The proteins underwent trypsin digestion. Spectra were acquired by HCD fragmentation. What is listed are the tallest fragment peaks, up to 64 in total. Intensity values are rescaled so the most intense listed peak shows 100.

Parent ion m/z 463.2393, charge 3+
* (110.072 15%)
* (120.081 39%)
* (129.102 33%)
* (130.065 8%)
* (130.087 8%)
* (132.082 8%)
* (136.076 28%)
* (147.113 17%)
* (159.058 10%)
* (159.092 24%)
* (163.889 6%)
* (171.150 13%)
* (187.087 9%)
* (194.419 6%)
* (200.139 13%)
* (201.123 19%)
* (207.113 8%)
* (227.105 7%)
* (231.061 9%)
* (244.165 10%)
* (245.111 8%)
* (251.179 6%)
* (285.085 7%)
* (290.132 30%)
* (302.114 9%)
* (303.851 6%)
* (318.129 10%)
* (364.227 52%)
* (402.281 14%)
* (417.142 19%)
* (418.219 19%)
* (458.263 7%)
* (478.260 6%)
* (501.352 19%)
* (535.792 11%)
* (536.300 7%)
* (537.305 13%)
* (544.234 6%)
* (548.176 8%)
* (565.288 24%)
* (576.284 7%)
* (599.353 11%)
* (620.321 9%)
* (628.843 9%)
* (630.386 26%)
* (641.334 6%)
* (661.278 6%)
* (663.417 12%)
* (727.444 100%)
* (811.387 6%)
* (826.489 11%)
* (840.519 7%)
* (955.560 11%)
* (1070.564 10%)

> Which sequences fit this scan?
MWDDLPEVVRK - near certain, 99%

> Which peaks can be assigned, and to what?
{"147.113": "y(1)", "402.281": "y(3)", "501.352": "y(4)", "251.179": "y(4)^2", "630.386": "y(5)", "727.444": "y(6)", "364.227": "y(6)^2", "840.519": "y(7)", "955.560": "y(8)", "1070.564": "y(9)", "535.792": "y(9)^2", "628.843": "y(10)^2", "318.129": "b(2)", "548.176": "b(4)", "661.278": "b(5)", "129.102": "y(1)-H2O", "130.087": "y(1)-NH3", "620.321": "y(10)-NH3^2", "290.132": "a(2)", "227.105": "int. PE", "231.061": "int. DD", "302.114": "int. WD", "417.142": "int. WDD", "159.092": "W immonium"}

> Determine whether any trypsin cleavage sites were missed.
Yes, 1: after R10.

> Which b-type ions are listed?
b2, b4 and b5.